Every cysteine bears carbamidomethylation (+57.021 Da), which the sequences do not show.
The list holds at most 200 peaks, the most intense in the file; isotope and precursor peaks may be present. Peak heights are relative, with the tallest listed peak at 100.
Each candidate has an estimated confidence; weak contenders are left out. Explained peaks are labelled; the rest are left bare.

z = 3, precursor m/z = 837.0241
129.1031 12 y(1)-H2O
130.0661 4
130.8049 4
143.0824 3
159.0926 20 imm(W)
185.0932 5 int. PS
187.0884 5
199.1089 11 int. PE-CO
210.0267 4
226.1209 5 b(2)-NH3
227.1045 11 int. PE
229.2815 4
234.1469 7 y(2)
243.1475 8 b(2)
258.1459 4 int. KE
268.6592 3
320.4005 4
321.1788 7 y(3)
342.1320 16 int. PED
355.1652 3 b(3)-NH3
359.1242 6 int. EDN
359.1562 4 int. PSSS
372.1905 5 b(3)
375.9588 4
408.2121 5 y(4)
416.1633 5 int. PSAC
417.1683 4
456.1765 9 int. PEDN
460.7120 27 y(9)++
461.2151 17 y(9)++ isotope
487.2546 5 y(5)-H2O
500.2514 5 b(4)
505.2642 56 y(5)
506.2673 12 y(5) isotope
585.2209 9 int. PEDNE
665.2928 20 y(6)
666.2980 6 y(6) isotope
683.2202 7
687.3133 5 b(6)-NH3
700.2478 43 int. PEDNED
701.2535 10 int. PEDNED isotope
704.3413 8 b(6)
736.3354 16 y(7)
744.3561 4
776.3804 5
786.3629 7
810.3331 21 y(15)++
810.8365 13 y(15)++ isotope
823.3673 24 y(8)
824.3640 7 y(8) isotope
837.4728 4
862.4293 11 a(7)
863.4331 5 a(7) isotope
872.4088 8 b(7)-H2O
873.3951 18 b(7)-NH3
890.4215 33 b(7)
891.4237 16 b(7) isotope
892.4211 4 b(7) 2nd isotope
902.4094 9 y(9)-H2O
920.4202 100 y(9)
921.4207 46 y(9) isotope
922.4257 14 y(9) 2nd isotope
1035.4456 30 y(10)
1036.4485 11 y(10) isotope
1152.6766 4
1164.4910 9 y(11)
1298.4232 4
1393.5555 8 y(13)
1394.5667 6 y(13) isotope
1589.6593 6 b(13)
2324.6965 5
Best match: NKEQFGWPEDNEDPSACPSSSK [99%]
Elemental formula: C105H153N29O41S; Monoisotopic mass: 2508.0499 Da; Precursor error: +0.2 ppm; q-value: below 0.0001; Species: Trichoplusia ni; Observed mass: 2508.050 Da

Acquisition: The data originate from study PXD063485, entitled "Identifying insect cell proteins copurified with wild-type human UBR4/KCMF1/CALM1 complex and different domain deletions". The material is from Trichoplusia ni. The sample: strain: High Five cells; material: purified recombinant human UBR4/KCMF1/CALM1 complex with copurified insect proteins; extract: HisTrap affinity and size-exclusion purification. Proteolytic enzyme: trypsin. Note that the data were acquired on Orbitrap Exploris 480 with HCD fragmentation.